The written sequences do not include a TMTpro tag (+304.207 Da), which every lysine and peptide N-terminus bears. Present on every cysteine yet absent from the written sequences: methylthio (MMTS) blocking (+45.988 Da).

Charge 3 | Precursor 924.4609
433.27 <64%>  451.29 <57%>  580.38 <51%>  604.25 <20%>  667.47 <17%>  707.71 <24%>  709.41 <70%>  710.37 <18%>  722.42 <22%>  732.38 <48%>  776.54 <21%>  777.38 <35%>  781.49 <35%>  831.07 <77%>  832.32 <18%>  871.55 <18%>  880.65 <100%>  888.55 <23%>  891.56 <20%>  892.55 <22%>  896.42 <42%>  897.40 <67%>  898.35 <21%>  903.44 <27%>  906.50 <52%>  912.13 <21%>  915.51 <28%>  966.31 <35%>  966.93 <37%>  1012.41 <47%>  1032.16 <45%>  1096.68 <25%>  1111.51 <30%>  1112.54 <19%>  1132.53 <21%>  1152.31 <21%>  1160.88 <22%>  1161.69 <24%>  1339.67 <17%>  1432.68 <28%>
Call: QPSQNDSANSVEVVN[+0.9840]GMEEK (90%)
Calculated monoisotopic mass: 2770.3576 Da
Mass error: +1.2 ppm
Cleavages seen: 12 of 19
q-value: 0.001
Protein match: Autophagy-related protein 2 homolog B (ATG2B, Q96BY7)
Protein positions: 1773-1792
Species: Homo sapiens
Measured neutral mass: 2770.361 Da
Ions assigned:
433.27	b(1)
451.29	y(1)
580.38	y(2)
667.47	b(10)^2
709.41	y(3)
710.37	y(3) isotope
781.49	b(12)^2
831.07	b(13)^2
871.55	b(14)-H2O^2
880.65	b(14)^2
897.40	y(5)
898.35	y(5) isotope
966.93	b(16)^2
1012.41	y(6)
1032.16	b(17)^2
1096.68	b(18)^2
1111.51	y(7)
1112.54	y(7) isotope
1132.53	b(8)
1160.88	b(19)^2 or y(19)-H2O^2
1339.67	y(9)
1432.68	b(11)

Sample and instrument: The analysed material came from Homo sapiens. Sample conditions: strain: neuroblastoma cell line expressing inducible ALK-BirA*; material: cells; extract: streptavidin pull-down of biotinylated proteins. Peptides were produced with trypsin as the protease. The instrument in this experiment was Orbitrap Fusion Lumos; ions were fragmented by CID. Fragment tolerance: 0.5 m/z.